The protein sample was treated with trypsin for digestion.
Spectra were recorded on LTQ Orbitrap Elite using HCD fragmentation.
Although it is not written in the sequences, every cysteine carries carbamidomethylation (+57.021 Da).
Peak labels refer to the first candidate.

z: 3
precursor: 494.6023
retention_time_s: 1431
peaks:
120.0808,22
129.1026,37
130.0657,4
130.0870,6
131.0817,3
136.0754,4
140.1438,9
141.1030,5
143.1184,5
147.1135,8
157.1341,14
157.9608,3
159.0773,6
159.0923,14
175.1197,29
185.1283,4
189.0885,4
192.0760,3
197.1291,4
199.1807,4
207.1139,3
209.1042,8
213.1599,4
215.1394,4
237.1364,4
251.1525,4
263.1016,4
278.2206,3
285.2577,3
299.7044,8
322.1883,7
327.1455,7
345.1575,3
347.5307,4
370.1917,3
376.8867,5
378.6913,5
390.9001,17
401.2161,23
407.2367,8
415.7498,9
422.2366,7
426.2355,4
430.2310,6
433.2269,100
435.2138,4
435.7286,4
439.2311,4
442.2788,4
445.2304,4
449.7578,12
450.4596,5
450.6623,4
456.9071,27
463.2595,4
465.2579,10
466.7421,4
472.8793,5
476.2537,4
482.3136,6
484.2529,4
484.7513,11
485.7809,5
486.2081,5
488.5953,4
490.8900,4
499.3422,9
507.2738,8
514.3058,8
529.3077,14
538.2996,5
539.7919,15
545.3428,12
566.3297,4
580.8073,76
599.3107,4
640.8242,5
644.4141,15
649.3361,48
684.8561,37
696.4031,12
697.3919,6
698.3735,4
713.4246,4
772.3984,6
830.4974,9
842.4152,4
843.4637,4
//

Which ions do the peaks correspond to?
Imm-F 120.0808 | a2 157.1341 | y1 175.1197 | b2 185.1283 | b3 322.1883 | y3 401.2161 | y10³⁺ 433.2269 | b7²⁺ 435.2138 | y7²⁺ 449.7578 | y11³⁺ 456.9071 | b8²⁺ 484.7513 | precursor-H2O³⁺ 488.5953 | y8²⁺ 507.2738 | y4 514.3058 | y9²⁺ 580.8073 | y10-NH3²⁺ 640.8242 | y10²⁺ 649.3361 | y11²⁺ 684.8561

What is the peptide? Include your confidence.
LAHFDREVIPER
Reliability: confident